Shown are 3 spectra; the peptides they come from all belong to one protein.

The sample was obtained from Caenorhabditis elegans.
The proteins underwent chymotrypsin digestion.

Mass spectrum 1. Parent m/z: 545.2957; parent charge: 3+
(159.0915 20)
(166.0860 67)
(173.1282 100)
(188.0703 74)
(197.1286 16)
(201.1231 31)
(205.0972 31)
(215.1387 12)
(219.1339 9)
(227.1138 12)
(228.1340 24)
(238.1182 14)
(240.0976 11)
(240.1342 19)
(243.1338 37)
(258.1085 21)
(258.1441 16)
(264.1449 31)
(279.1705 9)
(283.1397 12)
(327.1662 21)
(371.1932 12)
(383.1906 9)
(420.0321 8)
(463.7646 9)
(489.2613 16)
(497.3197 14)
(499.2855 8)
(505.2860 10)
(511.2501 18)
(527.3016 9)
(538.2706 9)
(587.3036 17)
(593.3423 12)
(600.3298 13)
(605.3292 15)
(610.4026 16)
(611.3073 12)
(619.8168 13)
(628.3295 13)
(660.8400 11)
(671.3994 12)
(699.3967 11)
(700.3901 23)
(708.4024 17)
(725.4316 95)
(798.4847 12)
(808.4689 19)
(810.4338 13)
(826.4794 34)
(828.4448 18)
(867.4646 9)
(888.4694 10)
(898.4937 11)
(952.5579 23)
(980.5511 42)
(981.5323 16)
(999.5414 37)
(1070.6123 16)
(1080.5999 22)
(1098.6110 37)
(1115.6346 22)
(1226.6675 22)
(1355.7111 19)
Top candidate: SRMPKVQATVQEIF, 0.99
Annotated peaks: y1 +F at 166.0860; y2 +I at 279.1705; b5 at 600.3298; b6 +V at 699.3967; b8 +QA at 898.4937; b9 +T at 999.5414; b10 +V at 1098.6110; b11 +Q at 1226.6675; b12 +E at 1355.7111; b2-NH3 at 227.1138; b7-NH3 at 810.4338; b9-H2O at 981.5323; b10-H2O at 1080.5999; b11-NH3++ at 605.3292; a6 at 671.3994; a10 at 1070.6123; int. QEI at 371.1932

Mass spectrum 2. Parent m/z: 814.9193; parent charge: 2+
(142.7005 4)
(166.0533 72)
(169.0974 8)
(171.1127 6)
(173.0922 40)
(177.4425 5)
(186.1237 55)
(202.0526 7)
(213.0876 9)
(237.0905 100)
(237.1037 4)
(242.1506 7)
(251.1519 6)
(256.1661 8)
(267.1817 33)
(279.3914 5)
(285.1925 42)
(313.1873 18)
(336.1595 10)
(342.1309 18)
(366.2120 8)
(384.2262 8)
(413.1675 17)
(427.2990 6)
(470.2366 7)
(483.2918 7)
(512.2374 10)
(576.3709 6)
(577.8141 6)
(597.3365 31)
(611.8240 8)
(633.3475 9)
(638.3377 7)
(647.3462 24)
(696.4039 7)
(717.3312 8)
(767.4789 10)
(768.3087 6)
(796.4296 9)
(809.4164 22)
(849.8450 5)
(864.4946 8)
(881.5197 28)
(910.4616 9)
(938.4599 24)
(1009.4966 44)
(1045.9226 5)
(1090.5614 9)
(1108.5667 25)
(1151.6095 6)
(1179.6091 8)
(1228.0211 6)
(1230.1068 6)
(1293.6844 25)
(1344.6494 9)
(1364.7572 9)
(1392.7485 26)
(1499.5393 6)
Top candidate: GKVPSKAVNPDEAVAM[Oxidation], 0.99
Annotated peaks: y1 +M[Oxidation] at 166.0533; y2 +A at 237.0905; y3 +V at 336.1595; y13 at 1344.6494; b2 +GK at 186.1237; b3 +V at 285.1925; b8 at 767.4789; b9 +N at 881.5197; b12++ +PDE at 611.8240; b13 +A at 1293.6844; b13++ at 647.3462; b14 +V at 1392.7485; y2-CH4SO at 173.0922; b2-NH3 at 169.0974; b3-H2O at 267.1817; b9-NH3 at 864.4946; b13-H2O++ at 638.3377; a14 at 1364.7572; int. AV at 171.1127; int. PD at 213.0876; int. AVA at 242.1506; int. PSK at 313.1873; int. PDE at 342.1309; int. PSKA at 384.2262; int. PDEA at 413.1675; int. PSKAV at 483.2918; int. PDEAV at 512.2374; int. PSKAVN at 597.3365

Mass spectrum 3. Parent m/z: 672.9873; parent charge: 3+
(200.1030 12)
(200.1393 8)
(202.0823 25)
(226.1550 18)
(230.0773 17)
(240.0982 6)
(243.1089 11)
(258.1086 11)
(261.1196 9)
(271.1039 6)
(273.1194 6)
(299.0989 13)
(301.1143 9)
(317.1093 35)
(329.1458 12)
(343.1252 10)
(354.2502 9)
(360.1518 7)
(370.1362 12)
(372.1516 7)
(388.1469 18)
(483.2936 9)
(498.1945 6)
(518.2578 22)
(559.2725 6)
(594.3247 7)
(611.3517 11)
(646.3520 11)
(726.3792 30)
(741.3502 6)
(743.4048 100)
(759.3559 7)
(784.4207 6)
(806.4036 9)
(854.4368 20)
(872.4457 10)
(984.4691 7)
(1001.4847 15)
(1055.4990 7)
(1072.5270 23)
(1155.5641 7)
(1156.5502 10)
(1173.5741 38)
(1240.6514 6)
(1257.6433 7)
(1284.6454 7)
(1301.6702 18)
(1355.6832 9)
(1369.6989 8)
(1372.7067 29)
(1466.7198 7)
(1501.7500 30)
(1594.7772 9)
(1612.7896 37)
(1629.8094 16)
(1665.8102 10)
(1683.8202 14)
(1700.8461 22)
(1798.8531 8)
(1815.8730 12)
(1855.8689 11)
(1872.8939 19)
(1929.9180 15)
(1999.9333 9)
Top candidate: SGGDAQEAKTAEEPKKEQN, 0.99
Annotated peaks: y2 +QN at 261.1196; y4 +KE at 518.2578; y5 +K at 646.3520; y6 +P at 743.4048; y7 +E at 872.4457; y8 +E at 1001.4847; y9 +A at 1072.5270; y10 +T at 1173.5741; y11 +K at 1301.6702; y12 +A at 1372.7067; y13 +E at 1501.7500; y14 +Q at 1629.8094; y15 +A at 1700.8461; y16 +D at 1815.8730; y17 +G at 1872.8939; y18 +G at 1929.9180; b3 +SGG at 202.0823; b4 +D at 317.1093; b5 +A at 388.1469; y2-H2O at 243.1089; y3-H2O at 372.1516; y6-NH3 at 726.3792; y7-H2O at 854.4368; y8-NH3 at 984.4691; y9-NH3 at 1055.4990; y10-H2O at 1155.5641; y10-NH3 at 1156.5502; y11-NH3 at 1284.6454; y12-NH3 at 1355.6832; y14-NH3 at 1612.7896; y14-H2O++ at 806.4036; y15-NH3 at 1683.8202; y16-NH3 at 1798.8531; y17-NH3 at 1855.8689; b4-H2O at 299.0989; b5-H2O at 370.1362; b6-H2O at 498.1945; b15-H2O++ at 741.3502; a5 at 360.1518; int. AQ at 200.1030; int. AK at 200.1393; int. PK at 226.1550; int. GGD at 230.0773; int. QE-H2O at 240.0982; int. QE at 258.1086; int. GGDA at 301.1143; int. AQE at 329.1458; int. PKK at 354.2502; int. EPKK at 483.2936; int. PKKEQ at 611.3517

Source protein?
Heat shock protein hsp-6 (hsp-6, P11141).

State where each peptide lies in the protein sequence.
SRMPKVQATVQEIF (369-382), GKVPSKAVNPDEAVAM (383-398), SGGDAQEAKTAEEPKKEQN (639-657).

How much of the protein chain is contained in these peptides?
Residues covered: 49; residues in the protein: 657; coverage: 7%.